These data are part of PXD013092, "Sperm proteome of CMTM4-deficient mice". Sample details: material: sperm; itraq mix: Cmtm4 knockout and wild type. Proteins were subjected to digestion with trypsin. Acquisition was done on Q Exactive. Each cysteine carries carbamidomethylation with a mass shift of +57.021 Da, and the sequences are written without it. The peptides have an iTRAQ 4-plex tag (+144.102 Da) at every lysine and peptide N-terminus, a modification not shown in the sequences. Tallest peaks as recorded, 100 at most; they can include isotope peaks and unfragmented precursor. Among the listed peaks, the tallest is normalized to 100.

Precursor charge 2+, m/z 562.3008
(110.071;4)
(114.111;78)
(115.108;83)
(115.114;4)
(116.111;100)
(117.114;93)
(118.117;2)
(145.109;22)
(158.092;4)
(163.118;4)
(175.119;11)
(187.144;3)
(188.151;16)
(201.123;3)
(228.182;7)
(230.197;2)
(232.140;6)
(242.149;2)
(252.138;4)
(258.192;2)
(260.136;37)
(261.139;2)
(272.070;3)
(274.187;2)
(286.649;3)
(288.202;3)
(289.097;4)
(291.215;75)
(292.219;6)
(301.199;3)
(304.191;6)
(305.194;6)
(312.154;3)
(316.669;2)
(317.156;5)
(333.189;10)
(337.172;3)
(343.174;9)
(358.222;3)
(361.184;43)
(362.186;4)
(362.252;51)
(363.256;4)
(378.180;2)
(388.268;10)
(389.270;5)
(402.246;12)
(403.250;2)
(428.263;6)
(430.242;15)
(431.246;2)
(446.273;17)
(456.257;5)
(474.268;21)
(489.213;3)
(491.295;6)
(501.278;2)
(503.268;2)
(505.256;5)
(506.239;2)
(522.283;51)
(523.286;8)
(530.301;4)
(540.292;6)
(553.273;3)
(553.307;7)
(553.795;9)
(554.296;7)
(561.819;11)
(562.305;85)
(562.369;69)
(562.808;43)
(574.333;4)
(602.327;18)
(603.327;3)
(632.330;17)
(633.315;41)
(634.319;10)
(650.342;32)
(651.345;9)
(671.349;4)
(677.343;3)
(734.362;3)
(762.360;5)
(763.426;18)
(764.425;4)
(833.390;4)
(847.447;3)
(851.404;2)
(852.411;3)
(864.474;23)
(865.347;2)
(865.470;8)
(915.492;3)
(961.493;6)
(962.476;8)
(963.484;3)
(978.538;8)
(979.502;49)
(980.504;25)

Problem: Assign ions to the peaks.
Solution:
y(1): 291.215
y(2): 362.252
y(3): 522.283
y(4): 650.342
y(5): 763.426
y(6): 864.474
b(1): 260.136
b(2): 361.184
b(3): 474.268
b(4): 602.327
b(5): 762.360
b(6): 833.390
y(1)-NH3: 274.187
y(3)-NH3: 505.256
y(4)-H2O: 632.330
y(4)-NH3: 633.315
y(6)-NH3: 847.447
b(2)-H2O: 343.174
b(3)-H2O: 456.257
a(1): 232.140
a(2): 333.189
a(3): 446.273
a(4): 574.333
a(5): 734.362
p-NH3++: 553.795
p++: 562.305
internal IQ: 242.149
internal QC: 289.097
cleaved tag: 145.109
reporter ion: 114.111
reporter ion: 115.108
reporter ion: 115.114
reporter ion: 116.111
reporter ion: 117.114
reporter ion 13C: 118.117
b(1) 13C: 261.139
y(1) 13C: 292.219
b(2) 13C: 362.186
y(2) 13C: 363.256
y(3) 13C: 523.286
p-NH3++ 13C: 554.296
p++ 13C: 562.808
b(4) 13C: 603.327
y(4)-NH3 13C: 634.319
y(4) 13C: 651.345
y(5) 13C: 764.425
y(6) 13C: 865.470

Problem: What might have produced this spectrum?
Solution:
1) DTIQCAK	probable

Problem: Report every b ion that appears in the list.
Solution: b1, b2, b3, b4, b5 and b6.

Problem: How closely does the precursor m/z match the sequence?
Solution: The theoretical m/z is 562.3046, which gives an error of -6.8 ppm.